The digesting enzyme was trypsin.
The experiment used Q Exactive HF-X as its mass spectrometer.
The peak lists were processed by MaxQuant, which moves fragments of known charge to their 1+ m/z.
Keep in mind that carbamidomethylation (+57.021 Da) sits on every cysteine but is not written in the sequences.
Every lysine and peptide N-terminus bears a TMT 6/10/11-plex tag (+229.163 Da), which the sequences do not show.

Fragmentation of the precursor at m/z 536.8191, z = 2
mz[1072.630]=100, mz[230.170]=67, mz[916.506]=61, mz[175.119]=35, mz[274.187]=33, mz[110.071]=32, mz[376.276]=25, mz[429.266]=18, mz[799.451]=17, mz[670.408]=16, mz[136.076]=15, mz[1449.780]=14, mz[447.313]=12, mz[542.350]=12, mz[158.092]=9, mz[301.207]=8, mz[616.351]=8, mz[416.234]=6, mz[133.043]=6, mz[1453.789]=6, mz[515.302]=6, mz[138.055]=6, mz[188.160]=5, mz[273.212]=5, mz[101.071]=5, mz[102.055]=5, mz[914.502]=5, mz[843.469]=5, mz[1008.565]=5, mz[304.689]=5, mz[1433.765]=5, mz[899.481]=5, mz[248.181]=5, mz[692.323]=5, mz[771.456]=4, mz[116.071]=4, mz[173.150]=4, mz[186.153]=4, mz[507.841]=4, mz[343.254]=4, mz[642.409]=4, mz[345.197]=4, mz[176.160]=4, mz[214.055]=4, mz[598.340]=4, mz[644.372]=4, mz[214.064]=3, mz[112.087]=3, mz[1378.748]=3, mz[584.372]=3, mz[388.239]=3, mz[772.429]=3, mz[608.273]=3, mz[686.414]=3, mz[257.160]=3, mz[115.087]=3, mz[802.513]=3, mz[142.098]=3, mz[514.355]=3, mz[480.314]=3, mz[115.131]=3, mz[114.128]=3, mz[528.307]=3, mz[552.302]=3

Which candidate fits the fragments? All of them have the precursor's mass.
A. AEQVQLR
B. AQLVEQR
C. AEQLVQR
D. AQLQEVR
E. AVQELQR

Answer D: AQLQEVR. Totals of matched b and y ions: 3 for A, 6 for B, 3 for C, 9 for D and 3 for E.

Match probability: 95%
Matched peaks:
Imm-Q: 101.071
Imm-E: 102.055
Imm-R-NH3: 112.087
y1-NH3: 158.092
y1: 175.119
tag ion: 230.170
y2-NH3: 257.160
a1: 273.212
y2: 274.187
b1: 301.207
b2: 429.266
a3: 514.355
parent-NH3^2: 528.307
b3: 542.350
y5: 644.372
b4: 670.408
a5: 771.456
y6: 772.429
b5: 799.451
parent: 1072.630